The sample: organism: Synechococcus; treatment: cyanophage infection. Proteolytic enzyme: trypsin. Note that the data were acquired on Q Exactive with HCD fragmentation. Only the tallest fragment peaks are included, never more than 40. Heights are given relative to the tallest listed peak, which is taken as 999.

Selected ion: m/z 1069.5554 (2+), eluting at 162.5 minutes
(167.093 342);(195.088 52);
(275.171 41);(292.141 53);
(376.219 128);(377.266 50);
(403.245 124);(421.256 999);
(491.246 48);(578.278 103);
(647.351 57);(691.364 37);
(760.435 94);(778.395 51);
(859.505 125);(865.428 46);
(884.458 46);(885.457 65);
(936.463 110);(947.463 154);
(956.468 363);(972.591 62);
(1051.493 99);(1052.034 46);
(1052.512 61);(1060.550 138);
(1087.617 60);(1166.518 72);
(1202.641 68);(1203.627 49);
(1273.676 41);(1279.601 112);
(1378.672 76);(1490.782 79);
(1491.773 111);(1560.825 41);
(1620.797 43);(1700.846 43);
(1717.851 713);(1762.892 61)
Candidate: LLH(cam)PELVIDDASSLSDTQK (very likely)
Calculated mass: 2137.0903 Da | Mass error: +2.8 ppm | Cleavages seen: 16 of 18 | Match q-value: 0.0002 | Stretches of unproven order: Q18-K19
Ion assignments: y2 (275.171) | internal H(cam)P (292.141) | y3 (376.219) | b3-18 (403.245) | b3 (421.256) | y4 (491.246) | y5 (578.278) | b5 (647.351) | y6 (691.364) | b6 (760.435) | y7 (778.395) | b7 (859.505) | y8 (865.428) | y9 (936.463) | y17-18^2+ (947.463) | y17^2+ (956.468) | b8 (972.591) | y10 (1051.493) | precursor-18^2+ (1060.550) | b9 (1087.617) | y11 (1166.518) | b10 (1202.641) | b11 (1273.676) | y12 (1279.601) | y13 (1378.672) | b14 (1560.825) | y15 (1620.797) | y16 (1717.851) | b16 (1762.892)